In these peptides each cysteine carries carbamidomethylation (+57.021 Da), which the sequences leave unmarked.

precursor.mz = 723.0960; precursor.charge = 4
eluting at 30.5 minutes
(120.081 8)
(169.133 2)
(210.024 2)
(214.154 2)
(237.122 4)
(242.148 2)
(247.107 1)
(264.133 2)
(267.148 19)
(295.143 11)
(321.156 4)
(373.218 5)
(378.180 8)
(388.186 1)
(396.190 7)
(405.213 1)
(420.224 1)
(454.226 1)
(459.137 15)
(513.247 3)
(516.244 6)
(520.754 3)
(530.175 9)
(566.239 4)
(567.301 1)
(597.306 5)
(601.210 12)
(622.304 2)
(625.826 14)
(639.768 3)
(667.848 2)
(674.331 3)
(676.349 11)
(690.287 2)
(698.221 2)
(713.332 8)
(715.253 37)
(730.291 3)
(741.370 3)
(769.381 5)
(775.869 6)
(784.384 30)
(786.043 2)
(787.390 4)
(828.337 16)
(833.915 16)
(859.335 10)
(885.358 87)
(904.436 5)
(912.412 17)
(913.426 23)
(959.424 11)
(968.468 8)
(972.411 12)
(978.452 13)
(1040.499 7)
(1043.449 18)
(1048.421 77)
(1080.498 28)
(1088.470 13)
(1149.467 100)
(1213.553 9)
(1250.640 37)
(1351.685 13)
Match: QYLEPVGFECVSETPLKEGESHPTR (very high, 99%)
Theoretical neutral mass: 2888.3651 Da
Precursor mass error: -3.5 ppm
Bond coverage: 13 of 24
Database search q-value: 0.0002
From protein: Thiopurine S-methyltransferase (PPAR00522_LOCUS8083, A0A6U0VE35)
Residues: 243-267
Neutral mass: 2888.355 Da
Residues whose order the peaks leave open: Q1-L3, P5-V6, E9-C10, S12-E13, P15-L16, E18-E20, S21-H22, P23-R25
Interpreted peaks:
(120.081 8) = immonium F
(169.133 2) = ?
(210.024 2) = ?
(214.154 2) = ?
(237.122 4) = ?
(242.148 2) = ?
(247.107 1) = ?
(264.133 2) = a2
(267.148 19) = ?
(295.143 11) = ?
(321.156 4) = ?
(373.218 5) = y3
(378.180 8) = ?
(388.186 1) = b3-NH3
(396.190 7) = ?
(405.213 1) = b3
(420.224 1) = ?
(454.226 1) = ?
(459.137 15) = ?
(513.247 3) = ?
(516.244 6) = b4-H2O
(520.754 3) = y9++
(530.175 9) = ?
(566.239 4) = ?
(567.301 1) = ?
(597.306 5) = y5
(601.210 12) = ?
(622.304 2) = ?
(625.826 14) = y11++
(639.768 3) = ?
(667.848 2) = ?
(674.331 3) = ?
(676.349 11) = y12++
(690.287 2) = PVGFEC internal
(698.221 2) = ?
(713.332 8) = ?
(715.253 37) = ?
(730.291 3) = ?
(741.370 3) = ?
(769.381 5) = b7-H2O
(775.869 6) = y14-NH3++
(784.384 30) = y14++
(786.043 2) = y21+++
(787.390 4) = b7
(828.337 16) = ?
(833.915 16) = y15++
(859.335 10) = ?
(885.358 87) = ?
(904.436 5) = ?
(912.412 17) = y8
(913.426 23) = ?
(959.424 11) = ?
(968.468 8) = ?
(972.411 12) = ?
(978.452 13) = y17++
(1040.499 7) = y9
(1043.449 18) = ?
(1048.421 77) = ?
(1080.498 28) = y19++
(1088.470 13) = ?
(1149.467 100) = ?
(1213.553 9) = ?
(1250.640 37) = y11
(1351.685 13) = y12

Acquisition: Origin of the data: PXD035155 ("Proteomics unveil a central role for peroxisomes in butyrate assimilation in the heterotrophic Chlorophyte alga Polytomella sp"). Sample source (organism): Polytomella sp. SAG 198.80. Experimental condition: strain: SAG 198.80; material: cells; medium: HBP medium with butyrate (1 gC/L); time: exponential growth phase. The proteins were cleaved with trypsin. The measurements were made on Q Exactive HF.